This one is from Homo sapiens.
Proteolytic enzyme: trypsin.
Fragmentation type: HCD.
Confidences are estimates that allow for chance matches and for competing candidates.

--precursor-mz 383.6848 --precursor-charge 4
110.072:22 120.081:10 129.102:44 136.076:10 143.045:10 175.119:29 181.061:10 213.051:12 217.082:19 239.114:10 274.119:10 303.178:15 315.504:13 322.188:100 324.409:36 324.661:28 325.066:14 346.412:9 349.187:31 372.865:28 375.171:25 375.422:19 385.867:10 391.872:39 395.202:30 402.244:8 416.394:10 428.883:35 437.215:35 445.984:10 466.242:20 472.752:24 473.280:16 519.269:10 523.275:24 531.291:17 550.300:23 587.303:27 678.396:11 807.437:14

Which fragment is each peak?
| m/z | ion |
|---|---|
| 175.119 | y1 +R |
| 322.188 | y2 +F |
| 437.215 | y3 +D |
| 550.300 | y4 +L |
| 678.396 | y5 +K |
| 807.437 | y6 +E |
| 472.752 | y7^2 +H |
| 315.504 | y7^3 |
| 523.275 | y8^2 +T |
| 349.187 | y8^3 |
| 372.865 | y9^3 +A |
| 587.303 | y10^2 +G |
| 391.872 | y10^3 |
| 213.051 | b2-NH3 |
| 239.114 | internal TH |
| 395.202 | internal HEK |
| 110.072 | imm(H) |
| 120.081 | imm(F) |

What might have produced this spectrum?
NDEGATHEKLDFR
Match probability: 99%

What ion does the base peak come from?
m/z 322.188 is y2: the last 2 residues (FR), charge 1+.

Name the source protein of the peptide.
AP-3 complex subunit delta-1 (AP3D1, O14617), residues 1027 to 1039.